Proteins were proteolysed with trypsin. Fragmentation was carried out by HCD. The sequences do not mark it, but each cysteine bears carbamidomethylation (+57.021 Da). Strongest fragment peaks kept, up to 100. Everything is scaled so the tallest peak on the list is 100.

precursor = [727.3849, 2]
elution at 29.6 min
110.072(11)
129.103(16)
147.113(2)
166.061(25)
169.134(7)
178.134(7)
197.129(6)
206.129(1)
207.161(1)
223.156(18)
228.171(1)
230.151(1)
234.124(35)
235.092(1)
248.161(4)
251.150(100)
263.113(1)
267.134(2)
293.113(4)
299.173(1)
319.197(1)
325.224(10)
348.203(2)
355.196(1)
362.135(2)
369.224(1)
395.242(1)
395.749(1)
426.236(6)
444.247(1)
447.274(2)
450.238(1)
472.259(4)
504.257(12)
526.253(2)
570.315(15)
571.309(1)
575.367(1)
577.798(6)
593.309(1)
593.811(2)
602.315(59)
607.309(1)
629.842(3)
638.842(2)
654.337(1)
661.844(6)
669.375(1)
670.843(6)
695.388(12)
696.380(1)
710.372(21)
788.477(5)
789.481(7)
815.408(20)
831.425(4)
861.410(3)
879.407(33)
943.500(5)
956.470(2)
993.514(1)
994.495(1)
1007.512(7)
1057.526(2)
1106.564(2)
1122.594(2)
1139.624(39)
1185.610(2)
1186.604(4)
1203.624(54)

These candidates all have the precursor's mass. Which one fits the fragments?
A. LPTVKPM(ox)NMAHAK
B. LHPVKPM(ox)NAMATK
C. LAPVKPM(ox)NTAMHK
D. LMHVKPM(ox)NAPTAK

It is B, LHPVKPM(ox)NAMATK. Matched ions (b and y): 3 for A, 15 for B, 3 for C and 4 for D.

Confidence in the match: good
Ion assignments: {"y_1+": 147.113, "y_2+": 248.161, "y_3+": 319.197, "y_4+": 450.238, "y_8+": 879.407, "y_9++": 504.257, "y_10+": 1106.564, "y_11+": 1203.624, "y_11++": 602.315, "y_12++": 670.843, "b_2+": 251.150, "b_3+": 348.203, "b_4+": 447.274, "b_5+": 575.367, "b_12++": 654.337, "y_1-H2O+": 129.103, "y_2-H2O+": 230.151, "y_8-CH4SO+": 815.408, "y_9-CH4SO+": 943.500, "y_9-CH4SO++": 472.259, "y_11-CH4SO+": 1139.624, "y_11-H2O+": 1185.610, "y_11-NH3+": 1186.604, "y_11-CH4SO++": 570.315, "y_11-H2O++": 593.309, "y_12-CH4SO++": 638.842, "y_12-H2O++": 661.844, "a_2+": 223.156, "precursor-CH4SO++": 695.388, "int PV-CO": 169.134, "int PV": 197.129, "int VK": 228.171, "int PVK": 325.224, "imm(H)": 110.072, "y_11-H2O++ M+1": 593.811}